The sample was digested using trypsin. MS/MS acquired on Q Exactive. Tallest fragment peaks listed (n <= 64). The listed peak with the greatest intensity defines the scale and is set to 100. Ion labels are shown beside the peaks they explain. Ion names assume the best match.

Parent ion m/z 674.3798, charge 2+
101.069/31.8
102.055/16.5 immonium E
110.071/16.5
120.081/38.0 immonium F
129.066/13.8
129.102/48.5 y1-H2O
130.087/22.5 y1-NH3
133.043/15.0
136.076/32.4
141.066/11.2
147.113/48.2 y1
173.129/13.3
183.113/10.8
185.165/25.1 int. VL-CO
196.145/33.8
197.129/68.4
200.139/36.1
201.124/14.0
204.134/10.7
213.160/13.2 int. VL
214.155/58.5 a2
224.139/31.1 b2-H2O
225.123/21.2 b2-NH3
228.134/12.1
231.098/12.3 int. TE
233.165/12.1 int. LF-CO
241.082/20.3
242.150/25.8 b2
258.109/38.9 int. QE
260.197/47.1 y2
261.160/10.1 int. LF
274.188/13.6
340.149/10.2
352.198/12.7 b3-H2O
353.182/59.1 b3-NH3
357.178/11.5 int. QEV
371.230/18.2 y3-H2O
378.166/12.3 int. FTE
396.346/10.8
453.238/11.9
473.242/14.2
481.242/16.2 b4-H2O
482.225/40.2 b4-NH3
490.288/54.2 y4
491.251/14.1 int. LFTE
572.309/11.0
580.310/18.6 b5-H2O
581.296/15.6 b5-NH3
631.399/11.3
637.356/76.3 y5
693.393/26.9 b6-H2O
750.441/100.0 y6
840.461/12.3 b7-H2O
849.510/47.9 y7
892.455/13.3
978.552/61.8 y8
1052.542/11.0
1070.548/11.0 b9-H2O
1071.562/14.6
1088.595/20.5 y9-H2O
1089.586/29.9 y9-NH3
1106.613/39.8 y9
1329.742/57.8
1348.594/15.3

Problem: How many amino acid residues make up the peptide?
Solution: It contains 11 residues.

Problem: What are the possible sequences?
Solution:
- QLQEVLFTELK (almost certain, 99%)

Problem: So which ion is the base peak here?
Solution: The annotation at m/z 750.441 is y6, which stands for the last 6 residues (LFTELK), charge 1+.

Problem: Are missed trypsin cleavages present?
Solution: No missed sites.

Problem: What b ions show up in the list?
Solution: b2.